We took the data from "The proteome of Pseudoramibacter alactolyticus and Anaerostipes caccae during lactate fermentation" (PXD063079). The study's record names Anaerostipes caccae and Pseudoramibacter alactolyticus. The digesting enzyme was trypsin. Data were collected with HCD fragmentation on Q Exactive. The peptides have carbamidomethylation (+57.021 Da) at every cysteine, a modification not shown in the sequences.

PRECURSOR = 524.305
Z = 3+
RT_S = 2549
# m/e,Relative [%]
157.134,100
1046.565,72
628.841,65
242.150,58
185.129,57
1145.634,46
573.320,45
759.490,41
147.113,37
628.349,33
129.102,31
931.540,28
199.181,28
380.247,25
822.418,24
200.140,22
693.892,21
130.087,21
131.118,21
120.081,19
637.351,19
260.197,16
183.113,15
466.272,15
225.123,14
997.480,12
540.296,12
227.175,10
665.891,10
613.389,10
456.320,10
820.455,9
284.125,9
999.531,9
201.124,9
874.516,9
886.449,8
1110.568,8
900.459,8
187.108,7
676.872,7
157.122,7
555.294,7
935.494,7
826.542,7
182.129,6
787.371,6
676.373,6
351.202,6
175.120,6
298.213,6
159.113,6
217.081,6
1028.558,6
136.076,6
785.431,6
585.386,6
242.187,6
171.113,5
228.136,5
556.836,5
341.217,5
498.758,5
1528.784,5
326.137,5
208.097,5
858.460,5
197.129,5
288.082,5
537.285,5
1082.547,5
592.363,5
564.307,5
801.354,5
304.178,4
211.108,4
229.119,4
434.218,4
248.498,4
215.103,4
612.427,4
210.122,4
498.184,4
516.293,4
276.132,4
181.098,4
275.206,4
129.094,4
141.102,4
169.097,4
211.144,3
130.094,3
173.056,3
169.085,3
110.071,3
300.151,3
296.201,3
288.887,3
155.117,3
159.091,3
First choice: ALLQVDGDFRPVLK
Confidence in the match: secure, 99%
Lower-ranked matches: -
Modified residues: none
Molecular formula: C72H119N19O20
Theoretical neutral mass: 1569.8879 Da
Explained intensity: 68%
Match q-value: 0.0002
Protein match: Small ribosomal subunit protein uS9 (rpsI, B0MGX6)
Location: 86-99
Organism: Anaerostipes caccae
Peaks accounted for: 157.134 a2 | 1046.565 y9 | 628.841 y11-NH3²⁺ | 242.150 int LQ | 185.129 b2 | 1145.634 y10 | 573.320 y10²⁺ | 759.490 y6 | 147.113 y1 | 628.349 y11-H2O²⁺ | 129.102 y1-H2O | 931.540 y8 | 199.181 int LL-CO | 380.247 y6²⁺ | 200.140 int QV-CO | 693.892 y12²⁺ | 130.087 y1-NH3 | 120.081 Imm-F | 637.351 y11²⁺ | 260.197 y2 | 466.272 y8²⁺ | 227.175 int LL | 456.320 y4 | 874.516 y7 | 187.108 int VD-CO | 298.213 b3 | 1028.558 y9-H2O | 242.187 y2-H2O | 228.136 int QV | 341.217 int LQV | 197.129 int PV | 288.082 int DGD | 304.178 int FR | 215.103 int VD | 612.427 y5 | 173.056 int DG